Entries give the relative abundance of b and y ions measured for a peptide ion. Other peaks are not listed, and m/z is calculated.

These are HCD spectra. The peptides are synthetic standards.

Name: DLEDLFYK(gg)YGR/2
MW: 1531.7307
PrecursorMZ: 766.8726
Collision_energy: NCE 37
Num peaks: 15
175.119 140 y1
229.118 769 b2
232.140 200 y2
358.161 320 b3
395.204 400 y3
400.706 30 y5 2+
473.188 380 b4
586.272 60 b5
637.342 480 y4
733.340 10 b6
800.405 919 y5
947.473 999 y6
1060.557 380 y7
1175.584 410 y8
1304.627 250 y9

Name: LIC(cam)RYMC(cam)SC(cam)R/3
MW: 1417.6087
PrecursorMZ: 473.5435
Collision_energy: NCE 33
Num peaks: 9
175.119 100 y1
227.175 20 b2
422.182 40 y3
516.712 40 y7 2+
582.212 80 y4
596.728 999 y8 2+
653.270 480 y9 2+
713.253 40 y5
876.316 50 y6

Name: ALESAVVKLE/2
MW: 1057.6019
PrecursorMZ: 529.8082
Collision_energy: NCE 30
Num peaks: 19
148.060 140 y1
185.128 999 b2
261.145 150 y2
294.192 40 y5 2+
314.171 200 b3
329.710 20 y6 2+
389.239 609 y3
401.203 70 b4
437.748 20 y8 2+
472.240 80 b5
488.308 529 y4
494.290 40 y9 2+
571.309 90 b6
587.376 310 y5
658.413 200 y6
670.377 30 b7
745.445 400 y7
874.488 360 y8
911.556 30 b9

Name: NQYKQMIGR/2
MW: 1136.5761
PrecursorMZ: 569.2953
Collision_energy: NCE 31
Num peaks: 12
175.119 160 y1
232.140 240 y2
243.109 689 b2
345.224 140 y3
406.172 210 b3
448.245 260 y7 2+
476.265 649 y4
512.274 130 y8 2+
604.324 839 y5
662.326 40 b5
732.419 769 y6
895.482 999 y7

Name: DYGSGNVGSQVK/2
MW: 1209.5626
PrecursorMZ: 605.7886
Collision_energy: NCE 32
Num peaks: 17
147.113 90 y1
246.181 80 y2
279.098 380 b2
336.119 190 b3
374.240 50 y3
423.151 40 b4
461.272 110 y4
480.173 10 b5
518.293 639 y5
548.275 20 y11 2+
594.215 20 b6
617.362 230 y6
693.284 40 b7
731.405 120 y7
788.426 390 y8
875.458 280 y9
932.480 999 y10

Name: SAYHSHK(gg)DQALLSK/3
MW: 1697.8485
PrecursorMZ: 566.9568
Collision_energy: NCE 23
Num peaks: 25
147.113 80 y1
159.076 160 b2
234.145 210 y2
322.140 60 b3
342.148 120 b6 2+
347.229 80 y3
459.199 110 b4
463.217 320 b7 2+
508.790 320 y8 2+
520.731 360 b8 2+
531.350 80 y5
577.320 70 y9 2+
584.760 140 b9 2+
620.279 130 b10 2+
620.836 380 y10 2+
659.409 160 y6
676.821 290 b11 2+
683.290 140 b6
689.365 639 y11 2+
733.363 320 b12 2+
770.897 999 y12 2+
774.436 230 y7
776.879 340 b13 2+
806.416 70 y13 2+
1016.573 90 y8

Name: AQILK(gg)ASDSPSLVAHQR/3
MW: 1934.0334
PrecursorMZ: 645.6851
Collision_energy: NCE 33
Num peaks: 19
175.119 130 y1
200.103 999 b2
303.178 160 y2
313.187 330 b3
440.236 260 y3
454.259 300 y8 2+
497.775 170 y9 2+
511.274 599 y4
610.342 450 y5
634.323 280 y12 2+
723.426 140 y6
755.392 380 y13 2+
810.458 220 y7
811.934 250 y14 2+
907.511 470 y8
994.543 140 y9
1109.570 120 y10
1196.602 290 y11
1267.639 360 y12

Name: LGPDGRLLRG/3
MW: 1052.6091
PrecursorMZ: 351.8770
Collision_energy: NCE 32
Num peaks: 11
171.113 60 b2
232.140 20 y2
307.708 80 y5 2+
336.219 999 y6 2+
345.224 60 y3
393.733 929 y7 2+
442.259 210 y8 2+
458.309 140 y4
470.770 270 y9 2+
671.431 20 y6
786.458 20 y7

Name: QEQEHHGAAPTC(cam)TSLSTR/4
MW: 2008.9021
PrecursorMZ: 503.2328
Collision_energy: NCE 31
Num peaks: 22
175.119 130 y1
238.645 20 y4 2+
258.108 70 b2
276.167 80 y2
332.685 10 y6 2+
363.199 969 y3
386.167 50 b3
396.179 30 b11 3+
412.700 10 y7 2+
459.197 90 b8 2+
463.224 20 y8 2+
476.283 899 y4
494.715 819 b9 2+
543.242 90 b10 2+
563.315 999 y5
593.765 210 b11 2+
652.269 40 b5
664.362 739 y6
673.781 50 b12 2+
824.393 110 y7
917.386 40 b8
988.423 150 b9

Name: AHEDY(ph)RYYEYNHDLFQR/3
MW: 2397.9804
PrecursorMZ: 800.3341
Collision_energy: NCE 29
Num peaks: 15
175.119 340 y1
209.103 999 b2
338.146 110 b3
408.212 180 y6 2+
546.765 170 y8 2+
563.330 569 y4
654.240 180 b9 2+
678.357 420 y5
815.416 200 y6
918.836 200 b13 2+
929.459 370 y7
973.915 490 y13 2+
1031.428 340 y14 2+
1092.522 130 y8
1095.949 789 y15 2+

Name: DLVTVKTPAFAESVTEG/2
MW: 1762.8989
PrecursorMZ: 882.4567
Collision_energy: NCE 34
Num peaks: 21
205.082 80 y2
229.118 999 b2
306.130 380 y3
328.187 440 b3
405.198 30 y4
429.234 310 b4
463.271 30 b9 2+
528.303 120 b5
536.805 100 b10 2+
572.324 100 b11 2+
636.845 50 b12 2+
656.398 40 b6
680.361 40 b13 2+
757.445 300 b7
780.419 30 b15 2+
844.941 30 b16 2+
925.535 180 b9
1072.604 130 b10
1143.641 80 b11
1272.683 40 b12
1359.715 30 b13

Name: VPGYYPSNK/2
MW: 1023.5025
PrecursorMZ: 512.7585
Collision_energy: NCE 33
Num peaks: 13
147.113 80 y1
197.128 60 b2
254.150 20 b3
261.156 60 y2
348.188 40 y3
417.213 20 b4
445.241 529 y4
463.224 999 y8 2+
580.277 20 b5
608.304 200 y5
771.367 120 y6
828.389 480 y7
925.441 150 y8

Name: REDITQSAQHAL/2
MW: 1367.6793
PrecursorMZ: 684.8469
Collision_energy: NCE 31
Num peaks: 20
203.139 20 y2
286.151 10 b2
340.198 260 y3
401.178 130 b3
415.704 40 b7 2+
451.222 40 b8 2+
468.257 20 y4
514.262 50 b4
515.252 20 b9 2+
539.294 10 y5
583.781 649 b10 2+
615.310 30 b5
619.300 450 b11 2+
626.326 40 y6
743.368 90 b6
830.400 80 b7
855.432 20 y8
901.437 250 b8
968.516 20 y9
1029.496 999 b9

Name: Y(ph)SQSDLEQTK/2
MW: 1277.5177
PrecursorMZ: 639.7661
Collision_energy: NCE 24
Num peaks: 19
147.113 100 y1
248.160 240 y2
331.069 250 b2
376.219 210 y3
459.128 320 b3
474.735 280 y8 2+
505.262 320 y4
518.251 130 y9 2+
546.160 140 b4
618.346 270 y5
661.187 100 b5
733.373 360 y6
774.271 90 b6
820.405 999 y7
903.313 80 b7
948.463 220 y8
1031.372 70 b8
1035.495 70 y9
1132.419 40 b9